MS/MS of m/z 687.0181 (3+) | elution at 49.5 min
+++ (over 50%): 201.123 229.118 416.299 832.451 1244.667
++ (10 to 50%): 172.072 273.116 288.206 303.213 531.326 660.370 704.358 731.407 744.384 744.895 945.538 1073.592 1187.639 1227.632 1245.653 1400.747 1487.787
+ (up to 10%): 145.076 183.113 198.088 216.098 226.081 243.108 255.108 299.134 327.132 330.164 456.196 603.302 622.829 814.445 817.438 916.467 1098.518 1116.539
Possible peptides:
  VETNGASGVGNQLTAEDIRK (confidence 99%)
Modifications: none; Formula: C84H143N27O33; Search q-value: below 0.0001; From protein: PTS system, fructose specific IIABC components (SP_0877, A0A0H2UPH7); Protein positions: 201-220; Precursor neutral mass: 2058.032 Da
Peaks accounted for:
* 172.072 = internal-NG
* 198.088 = internal-TN-H2O
* 201.123 = a2
* 216.098 = internal-TN
* 229.118 = b2
* 243.108 = internal-NQ
* 303.213 = y2
* 330.164 = b3
* 416.299 = y3
* 531.326 = y4
* 622.829 = y11 2+
* 660.370 = y5
* 731.407 = y6
* 744.384 = y14 2+
* 814.445 = y7-H2O
* 832.451 = y7
* 945.538 = y8
* 1073.592 = y9
* 1187.639 = y10
* 1227.632 = y11-NH3
* 1244.667 = y11
* 1400.747 = y13
* 1487.787 = y14

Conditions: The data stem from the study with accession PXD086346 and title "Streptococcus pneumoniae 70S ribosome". The sample derives from Streptococcus pneumoniae TIGR4. The study checks for ribosomal protein bL27 and its N-terminal processing in purified 70S ribosomes of Streptococcus pneumoniae. Ribosomes from wild-type TIGR4 are compared with those from a TIGR4 mutant lacking the Prp protease, one run each. Recorded for this sample: strain: TIGR4; material: purified 70S ribosome; extract: in-gel trypsin digest, three gel slices. Proteolytic enzyme: trypsin. For these measurements the instrument was Q Exactive HF.